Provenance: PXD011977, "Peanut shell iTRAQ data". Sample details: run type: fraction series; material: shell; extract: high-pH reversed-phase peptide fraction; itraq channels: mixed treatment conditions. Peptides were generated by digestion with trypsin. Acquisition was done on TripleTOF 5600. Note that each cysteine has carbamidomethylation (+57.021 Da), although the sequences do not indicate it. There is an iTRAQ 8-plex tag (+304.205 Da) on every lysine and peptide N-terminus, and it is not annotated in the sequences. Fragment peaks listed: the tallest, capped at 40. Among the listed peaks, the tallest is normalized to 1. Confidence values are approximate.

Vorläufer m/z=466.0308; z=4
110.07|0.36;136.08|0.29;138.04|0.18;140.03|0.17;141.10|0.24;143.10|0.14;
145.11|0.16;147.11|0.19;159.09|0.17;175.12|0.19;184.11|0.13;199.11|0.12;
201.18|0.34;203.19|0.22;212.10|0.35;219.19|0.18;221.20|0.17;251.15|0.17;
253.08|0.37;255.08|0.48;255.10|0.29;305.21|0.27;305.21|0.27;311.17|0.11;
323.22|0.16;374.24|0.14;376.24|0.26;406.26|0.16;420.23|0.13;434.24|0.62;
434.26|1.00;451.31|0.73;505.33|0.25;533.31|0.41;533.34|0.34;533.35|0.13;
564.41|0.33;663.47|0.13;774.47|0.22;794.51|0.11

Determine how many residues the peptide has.
A total of 12 residues.

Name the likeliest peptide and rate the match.
EVIAGVNPNVIK - 0.99

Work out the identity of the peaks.
tag ion: 305.21
internal VNP: 311.17
a1: 406.26
b1: 434.26
y1: 451.31
a2: 505.33
b2: 533.31
y2: 564.41
y3: 663.47
b5: 774.47

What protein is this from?
Lipoxygenase (DS421_19g647410, A0A6B9V5K7), residues 376 to 387 (shared; other genes: 2).

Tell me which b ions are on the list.
b1, b2 and b5.